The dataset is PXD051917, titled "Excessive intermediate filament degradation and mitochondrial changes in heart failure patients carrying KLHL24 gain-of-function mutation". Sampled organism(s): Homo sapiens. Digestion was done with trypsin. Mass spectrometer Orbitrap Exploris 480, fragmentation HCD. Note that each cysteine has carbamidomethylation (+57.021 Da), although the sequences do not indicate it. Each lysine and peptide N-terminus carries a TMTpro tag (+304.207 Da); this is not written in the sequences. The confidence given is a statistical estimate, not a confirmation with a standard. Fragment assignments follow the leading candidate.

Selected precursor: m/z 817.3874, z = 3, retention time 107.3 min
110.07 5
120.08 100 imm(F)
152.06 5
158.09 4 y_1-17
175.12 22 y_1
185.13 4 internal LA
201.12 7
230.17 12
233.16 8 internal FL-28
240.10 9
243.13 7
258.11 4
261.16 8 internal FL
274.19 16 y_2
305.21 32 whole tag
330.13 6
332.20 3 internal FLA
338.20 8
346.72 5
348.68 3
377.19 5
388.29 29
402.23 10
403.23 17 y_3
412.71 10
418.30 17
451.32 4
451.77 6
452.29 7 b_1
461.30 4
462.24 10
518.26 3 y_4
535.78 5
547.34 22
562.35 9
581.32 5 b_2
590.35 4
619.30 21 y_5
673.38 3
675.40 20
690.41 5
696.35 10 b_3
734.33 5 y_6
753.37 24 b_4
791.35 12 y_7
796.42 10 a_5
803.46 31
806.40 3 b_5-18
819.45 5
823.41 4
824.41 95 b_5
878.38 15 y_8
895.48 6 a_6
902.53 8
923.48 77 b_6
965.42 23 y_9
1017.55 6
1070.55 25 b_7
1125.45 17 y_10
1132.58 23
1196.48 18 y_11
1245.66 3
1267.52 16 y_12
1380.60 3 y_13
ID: FEDGAVFLAACSSGDTDEVR - very strong, 99%
Modifications: only the fixed ones
Formula: C98[13C]7H161N25[15N]2O38S
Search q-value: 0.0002
Protein: Protein phosphatase 1 regulatory subunit 12B (PPP1R12B, O60237)
Protein positions: 56-75
Observed mass: 2449.140 Da
Order not fixed by the main ion series: none